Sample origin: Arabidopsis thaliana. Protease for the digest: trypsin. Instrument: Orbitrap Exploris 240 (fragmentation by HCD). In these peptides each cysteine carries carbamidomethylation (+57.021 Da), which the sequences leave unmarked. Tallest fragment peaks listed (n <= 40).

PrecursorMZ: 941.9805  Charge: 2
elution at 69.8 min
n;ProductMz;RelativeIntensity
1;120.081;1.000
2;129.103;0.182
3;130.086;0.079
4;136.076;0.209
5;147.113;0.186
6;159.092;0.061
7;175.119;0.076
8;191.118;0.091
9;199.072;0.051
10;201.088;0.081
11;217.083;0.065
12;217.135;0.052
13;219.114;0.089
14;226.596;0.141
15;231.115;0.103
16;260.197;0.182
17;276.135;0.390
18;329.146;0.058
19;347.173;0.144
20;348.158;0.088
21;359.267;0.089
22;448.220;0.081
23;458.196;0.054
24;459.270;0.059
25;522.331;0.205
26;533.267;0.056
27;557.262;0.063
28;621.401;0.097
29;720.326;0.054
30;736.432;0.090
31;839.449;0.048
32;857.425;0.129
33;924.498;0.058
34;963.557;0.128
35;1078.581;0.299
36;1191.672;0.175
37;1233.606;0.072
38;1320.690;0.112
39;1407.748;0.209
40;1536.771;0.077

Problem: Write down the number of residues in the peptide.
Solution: Peptide length = 17 residues.

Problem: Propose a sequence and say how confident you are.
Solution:
  GAFAESEIDNLDVYVLK	almost certain

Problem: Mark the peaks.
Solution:
- 147.11: y1
- 260.20: y2
- 359.27: y3
- 522.33: y4
- 621.40: y5
- 736.43: y6
- 963.56: y8
- 1078.58: y9
- 1191.67: y10
- 1407.75: y12
- 1536.77: y13
- 276.14: b3
- 347.17: b4
- 129.10: y1-H2O
- 130.09: y1-NH3
- 191.12: int AF-CO
- 199.07: int ES-H2O
- 201.09: int AE
- 217.08: int ES
- 219.11: int AF
- 348.16: int FAE
- 120.08: imm(F)
- 136.08: imm(Y)